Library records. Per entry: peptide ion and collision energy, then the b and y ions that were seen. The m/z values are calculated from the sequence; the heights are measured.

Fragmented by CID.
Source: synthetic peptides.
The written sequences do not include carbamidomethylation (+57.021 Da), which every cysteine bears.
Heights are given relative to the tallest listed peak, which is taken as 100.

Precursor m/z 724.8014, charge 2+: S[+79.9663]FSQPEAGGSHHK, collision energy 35
m=284.17;h=5 [y2]|m=315.07;h=9 [b2]|m=402.11;h=3 [b3]|m=421.23;h=3 [y3]|m=460.22;h=8 [y9²⁺]|m=508.26;h=4 [y4]|
m=524.25;h=14 [y10²⁺]|m=530.16;h=4 [b4]|m=565.28;h=5 [y5]|m=567.77;h=36 [y11²⁺]|m=622.31;h=16 [y6]|m=627.22;h=1 [b5]|
m=641.30;h=44 [y12²⁺]|m=651.75;h=7 [b12²⁺]|m=693.34;h=18 [y7]|m=756.26;h=2 [b6]|m=822.39;h=1 [y8]|m=827.30;h=1 [b7]|
m=884.32;h=1 [b8]|m=919.44;h=100 [y9]|m=1047.50;h=7 [y10]|m=1165.43;h=4 [b11]|m=1302.49;h=3 [b12]

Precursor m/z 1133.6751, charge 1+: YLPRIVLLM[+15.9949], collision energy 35
m=530.31;h=6 [b4]|m=643.39;h=3 [b5]|m=742.46;h=5 [b6]|m=855.55;h=10 [b7]|m=857.53;h=4 [y7]|m=968.63;h=100 [b8]|
m=970.61;h=3 [y8]

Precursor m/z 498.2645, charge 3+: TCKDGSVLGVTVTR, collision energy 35
m=175.12;h=3 [y1]|m=238.65;h=3 [y4²⁺]|m=253.11;h=3 [b4²⁺]|m=262.09;h=3 [b2]|m=276.17;h=8 [y2]|m=288.18;h=5 [y5²⁺]|
m=316.69;h=3 [y6²⁺]|m=373.23;h=18 [y7²⁺]|m=374.67;h=8 [b7²⁺]|m=375.24;h=29 [y3]|m=390.18;h=5 [b3]|m=422.77;h=27 [y8²⁺]|
m=431.21;h=100 [b8²⁺]|m=459.72;h=30 [b9²⁺]|m=476.28;h=62 [y4]|m=505.21;h=1 [b4]|m=509.26;h=18 [b10²⁺]|m=559.78;h=27 [b11²⁺]|
m=575.35;h=21 [y5]|m=609.31;h=8 [b12²⁺]|m=616.35;h=6 [y12²⁺]|m=632.37;h=78 [y6]|m=649.26;h=3 [b6]|m=659.84;h=6 [b13²⁺]|
m=696.37;h=1 [y13²⁺]|m=745.46;h=9 [y7]|m=748.33;h=21 [b7]|m=861.41;h=8 [b8]|m=918.43;h=5 [b9]

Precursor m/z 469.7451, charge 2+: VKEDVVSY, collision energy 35
m=182.08;h=42 [y1]|m=228.17;h=5 [b2]|m=269.11;h=81 [y2]|m=357.21;h=2 [b3]|m=368.18;h=15 [y3]|m=379.21;h=7 [b7²⁺]|
m=571.31;h=23 [b5]|m=582.28;h=1 [y5]|m=670.38;h=100 [b6]|m=711.32;h=9 [y6]|m=757.41;h=50 [b7]|m=839.41;h=2 [y7]

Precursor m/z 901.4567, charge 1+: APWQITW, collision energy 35
m=306.14;h=3 [y2]|m=355.18;h=11 [b3]|m=483.24;h=36 [b4]|m=547.29;h=5 [y4]|m=596.32;h=100 [b5]|m=697.37;h=83 [b6]|
m=733.37;h=11 [y5]|m=830.42;h=4 [y6]

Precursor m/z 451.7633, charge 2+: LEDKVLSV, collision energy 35
m=205.12;h=23 [y2]|m=243.13;h=39 [b2]|m=243.63;h=5 [b4²⁺]|m=318.20;h=3 [y3]|m=358.16;h=4 [b3]|m=393.22;h=9 [b7²⁺]|
m=395.22;h=2 [y7²⁺]|m=417.27;h=1 [y4]|m=486.26;h=3 [b4]|m=545.37;h=5 [y5]|m=585.32;h=7 [b5]|m=660.39;h=100 [y6]|
m=698.41;h=37 [b6]|m=785.44;h=20 [b7]|m=789.44;h=19 [y7]

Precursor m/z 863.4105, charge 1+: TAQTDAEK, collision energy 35
m=276.16;h=7 [y2]|m=301.15;h=17 [b3]|m=347.19;h=63 [y3]|m=402.20;h=7 [b4]|m=462.22;h=33 [y4]|m=517.23;h=28 [b5]|
m=563.27;h=100 [y5]|m=588.26;h=32 [b6]|m=691.33;h=41 [y6]|m=717.30;h=82 [b7]|m=762.36;h=4 [y7]

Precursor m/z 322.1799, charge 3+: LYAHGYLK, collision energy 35
m=147.11;h=4 [y1]|m=243.13;h=7 [b4²⁺]|m=260.20;h=6 [y2]|m=277.15;h=9 [b2]|m=309.17;h=10 [y5²⁺]|m=344.69;h=71 [y6²⁺]|
m=426.22;h=100 [y7²⁺]|m=480.28;h=6 [y4]|m=485.25;h=2 [b4]|m=617.34;h=1 [y5]

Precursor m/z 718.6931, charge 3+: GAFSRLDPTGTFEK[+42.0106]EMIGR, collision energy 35
m=232.14;h=16 [y2]|m=345.22;h=15 [y3]|m=388.21;h=3 [y6²⁺]|m=452.73;h=2 [y7²⁺]|m=473.24;h=3 [b9²⁺]|m=476.26;h=15 [y4]|
m=501.75;h=3 [b10²⁺]|m=519.27;h=2 [b5]|m=526.27;h=9 [y8²⁺]|m=552.28;h=9 [b11²⁺]|m=576.79;h=4 [y9²⁺]|m=605.31;h=21 [y5]|
m=625.81;h=14 [b12²⁺]|m=632.35;h=8 [b6]|m=655.82;h=2 [y11²⁺]|m=690.33;h=25 [b13²⁺]|m=704.35;h=13 [y12²⁺]|m=747.38;h=19 [b7]|
m=761.86;h=3 [y13²⁺]|m=775.41;h=29 [y6]|m=818.41;h=2 [y14²⁺]|m=839.91;h=27 [b15²⁺]|m=844.43;h=2 [b8]|m=896.46;h=14 [y15²⁺]|
m=904.46;h=17 [y7]|m=905.43;h=47 [b16²⁺]|m=939.97;h=5 [y16²⁺]|m=945.48;h=6 [b9]|m=961.97;h=100 [b17²⁺]|m=990.48;h=18 [b18²⁺]|
m=1002.50;h=3 [b10]|m=1013.51;h=5 [y17²⁺]|m=1051.52;h=8 [y8]|m=1103.55;h=4 [b11]|m=1152.57;h=1 [y9]|m=1209.59;h=1 [y10]|
m=1250.62;h=2 [b12]|m=1379.66;h=2 [b13]

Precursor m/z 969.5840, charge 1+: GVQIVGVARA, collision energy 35
m=285.16;h=12 [b3]|m=317.19;h=2 [y3]|m=398.24;h=20 [b4]|m=416.26;h=2 [y4]|m=473.28;h=8 [y5]|m=497.31;h=18 [b5]|
m=554.33;h=18 [b6]|m=572.35;h=8 [y6]|m=653.40;h=31 [b7]|m=685.44;h=12 [y7]|m=724.44;h=13 [b8]|m=813.49;h=4 [y8]|
m=880.54;h=100 [b9]|m=912.56;h=3 [y9]

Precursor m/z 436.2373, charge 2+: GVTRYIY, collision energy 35
m=157.10;h=5 [b2]|m=182.08;h=45 [y1]|m=258.14;h=1 [b3]|m=289.16;h=1 [b5²⁺]|m=295.17;h=3 [y2]|m=345.70;h=15 [b6²⁺]|
m=358.19;h=2 [y5²⁺]|m=407.73;h=1 [y6²⁺]|m=414.25;h=9 [b4]|m=458.23;h=1 [y3]|m=577.31;h=4 [b5]|m=614.33;h=2 [y4]|
m=690.39;h=100 [b6]|m=715.38;h=20 [y5]